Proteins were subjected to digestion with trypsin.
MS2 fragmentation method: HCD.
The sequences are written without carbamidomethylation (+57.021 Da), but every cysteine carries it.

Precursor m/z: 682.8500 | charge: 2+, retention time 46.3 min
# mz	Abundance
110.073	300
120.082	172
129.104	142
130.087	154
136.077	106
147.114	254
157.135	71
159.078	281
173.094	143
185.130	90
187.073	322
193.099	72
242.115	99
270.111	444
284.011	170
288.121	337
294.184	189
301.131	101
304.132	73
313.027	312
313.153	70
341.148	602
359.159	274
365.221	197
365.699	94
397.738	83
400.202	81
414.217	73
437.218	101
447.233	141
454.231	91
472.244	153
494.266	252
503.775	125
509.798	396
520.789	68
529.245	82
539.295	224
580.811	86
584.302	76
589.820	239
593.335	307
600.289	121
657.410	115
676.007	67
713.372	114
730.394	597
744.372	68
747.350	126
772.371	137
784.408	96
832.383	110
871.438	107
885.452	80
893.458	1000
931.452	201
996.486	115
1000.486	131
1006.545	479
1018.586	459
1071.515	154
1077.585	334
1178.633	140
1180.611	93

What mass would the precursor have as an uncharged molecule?
1363.685 Da, where the mass equals 2 times (m/z − 1.00728).

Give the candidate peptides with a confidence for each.
N(deam)ATALYHVEAFK (high)

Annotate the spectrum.
110.073 -> immonium H, 120.082 -> immonium F, 129.104 -> y1-H2O, 130.087 -> y1-NH3, 136.077 -> immonium Y, 147.114 -> y1, 157.135 -> int(AL-CO), 159.078 -> a2, 173.094 -> int(AT), 185.130 -> int(AL), 187.073 -> b2, 270.111 -> b3-H2O, 288.121 -> b3, 294.184 -> y2, 301.131 -> int(YH), 341.148 -> b4-H2O, 359.159 -> b4, 365.221 -> y3, 365.699 -> y6++, 400.202 -> int(YHV), 414.217 -> int(LYH), 437.218 -> int(HVEA), 447.233 -> y7++, 454.231 -> b5-H2O, 472.244 -> b5, 494.266 -> y4, 503.775 -> y8++, 529.245 -> int(YHVE), 539.295 -> y9++, 580.811 -> y10-H2O++, 589.820 -> y10++, 593.335 -> y5, 713.372 -> y6-NH3, 730.394 -> y6, 744.372 -> a7, 772.371 -> b7, 871.438 -> b8, 893.458 -> y7, 1000.486 -> b9, 1006.545 -> y8, 1071.515 -> b10, 1077.585 -> y9, 1178.633 -> y10

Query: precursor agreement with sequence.
Compared with the calculated m/z (682.8459), the error amounts to +6.0 ppm.

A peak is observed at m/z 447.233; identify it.
Ion y7++ is the peak at m/z 447.233: the last 7 residues (YHVEAFK), charge 2+.